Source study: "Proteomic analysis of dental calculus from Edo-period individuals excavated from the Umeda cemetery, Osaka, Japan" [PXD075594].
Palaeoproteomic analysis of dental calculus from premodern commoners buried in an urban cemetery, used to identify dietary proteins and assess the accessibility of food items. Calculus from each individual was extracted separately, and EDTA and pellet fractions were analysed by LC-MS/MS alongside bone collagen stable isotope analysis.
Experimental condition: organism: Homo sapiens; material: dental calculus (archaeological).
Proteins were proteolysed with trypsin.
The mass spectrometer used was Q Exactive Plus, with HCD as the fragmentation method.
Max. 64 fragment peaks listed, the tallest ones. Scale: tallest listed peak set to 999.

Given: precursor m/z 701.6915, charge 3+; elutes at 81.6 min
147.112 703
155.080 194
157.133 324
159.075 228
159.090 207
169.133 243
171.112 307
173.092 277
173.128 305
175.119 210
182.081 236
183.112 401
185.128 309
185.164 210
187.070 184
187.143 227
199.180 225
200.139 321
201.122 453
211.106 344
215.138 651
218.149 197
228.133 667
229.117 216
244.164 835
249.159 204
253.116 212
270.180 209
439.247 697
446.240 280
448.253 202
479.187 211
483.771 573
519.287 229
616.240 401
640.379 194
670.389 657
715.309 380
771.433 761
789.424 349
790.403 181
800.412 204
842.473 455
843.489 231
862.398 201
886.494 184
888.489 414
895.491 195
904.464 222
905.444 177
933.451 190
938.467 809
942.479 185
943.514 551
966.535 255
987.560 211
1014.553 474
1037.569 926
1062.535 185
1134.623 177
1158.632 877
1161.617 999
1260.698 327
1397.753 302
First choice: INPDEHHVFATATGERLPV (very high)
Modifications: none; Elemental formula: C93H143N27O29; Calculated mass: 2102.0545 Da; Precursor mass error: -0.9 ppm; Measured neutral mass: 2102.053 Da; Order not fixed by the main ion series: I1-N2, P3-H6, G14-L17, P18-V19
Assigned peaks: 215.14 [y2], 670.39 [y6], 771.43 [y7], 842.47 [y8], 943.51 [y9], 1014.55 [y10], 1161.62 [y11], 1260.70 [y12], 1397.75 [y13], 938.47 [y17 2+], 228.13 [b2], 211.11 [b2-NH3], 200.14 [a2], 479.19 [PDEH internal], 715.31 [PDEHHV internal]